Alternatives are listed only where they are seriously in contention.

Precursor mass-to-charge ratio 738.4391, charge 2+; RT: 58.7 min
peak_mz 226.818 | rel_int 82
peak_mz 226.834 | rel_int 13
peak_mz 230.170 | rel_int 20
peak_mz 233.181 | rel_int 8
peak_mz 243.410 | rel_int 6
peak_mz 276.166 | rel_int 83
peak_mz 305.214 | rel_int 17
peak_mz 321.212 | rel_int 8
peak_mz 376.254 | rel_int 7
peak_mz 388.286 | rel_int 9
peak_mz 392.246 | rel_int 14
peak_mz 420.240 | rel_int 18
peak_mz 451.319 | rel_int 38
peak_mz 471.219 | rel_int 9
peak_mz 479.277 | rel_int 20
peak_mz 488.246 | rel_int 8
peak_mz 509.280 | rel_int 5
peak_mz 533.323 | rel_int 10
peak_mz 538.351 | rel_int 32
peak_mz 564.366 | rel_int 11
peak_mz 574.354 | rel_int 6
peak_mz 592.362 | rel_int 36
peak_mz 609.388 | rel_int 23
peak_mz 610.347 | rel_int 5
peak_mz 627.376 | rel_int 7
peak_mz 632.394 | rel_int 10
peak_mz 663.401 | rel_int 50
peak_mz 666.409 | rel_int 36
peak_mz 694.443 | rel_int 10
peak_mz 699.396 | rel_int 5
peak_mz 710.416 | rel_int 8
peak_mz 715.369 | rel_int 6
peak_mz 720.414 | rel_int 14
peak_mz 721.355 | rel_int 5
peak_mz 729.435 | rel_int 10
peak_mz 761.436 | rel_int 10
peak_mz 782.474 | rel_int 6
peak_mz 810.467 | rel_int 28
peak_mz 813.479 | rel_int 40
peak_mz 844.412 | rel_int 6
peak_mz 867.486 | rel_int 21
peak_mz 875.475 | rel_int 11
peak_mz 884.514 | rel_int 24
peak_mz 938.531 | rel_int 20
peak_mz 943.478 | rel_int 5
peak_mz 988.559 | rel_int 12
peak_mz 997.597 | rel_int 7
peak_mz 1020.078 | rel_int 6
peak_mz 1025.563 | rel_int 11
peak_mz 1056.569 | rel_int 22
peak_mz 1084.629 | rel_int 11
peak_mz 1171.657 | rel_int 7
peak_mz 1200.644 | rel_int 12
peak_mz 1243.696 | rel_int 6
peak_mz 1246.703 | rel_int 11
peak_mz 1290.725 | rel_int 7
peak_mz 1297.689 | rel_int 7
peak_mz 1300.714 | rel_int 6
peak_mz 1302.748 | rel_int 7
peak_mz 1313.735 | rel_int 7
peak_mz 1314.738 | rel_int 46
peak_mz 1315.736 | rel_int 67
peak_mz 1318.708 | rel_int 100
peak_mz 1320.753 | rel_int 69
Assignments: 451.319 y1, 538.351 y2, 609.388 y3, 666.409 y4, 813.479 y5, 884.514 y6, 997.597 y7, 1084.629 y8, 392.246 b1, 479.277 b2, 592.362 b3, 663.401 b4, 810.467 b5, 867.486 b6, 938.531 b7, 1025.563 b8, 574.354 b3-18, 564.366 a3, 782.474 a5, 729.435 precursor-18^2+, 305.214 whole tag
Likeliest peptide: (+304.21)-SSLAFGASK(+304.21)
ID confidence: 99%
Modifications: a TMTpro tag on the N-terminus and a TMTpro tag on K9
Elemental formula: C54[13C]14H112N12[15N]4O19
Monoisotopic mass: 1474.8641 Da
Precursor mass error: -0.3 ppm
Cleavages seen: 8 of 8
From protein: 23S rRNA methyltransferase (Bd1632, Q6MMJ6)
Organism: Bdellovibrio bacteriovorus
Neutral mass: 1474.864 Da

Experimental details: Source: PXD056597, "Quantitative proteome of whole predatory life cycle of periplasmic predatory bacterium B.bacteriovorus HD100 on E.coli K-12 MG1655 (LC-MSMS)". Origin (species): Bdellovibrio bacteriovorus HD100. The proteins had been digested by trypsin. Spectra from Orbitrap Fusion Lumos.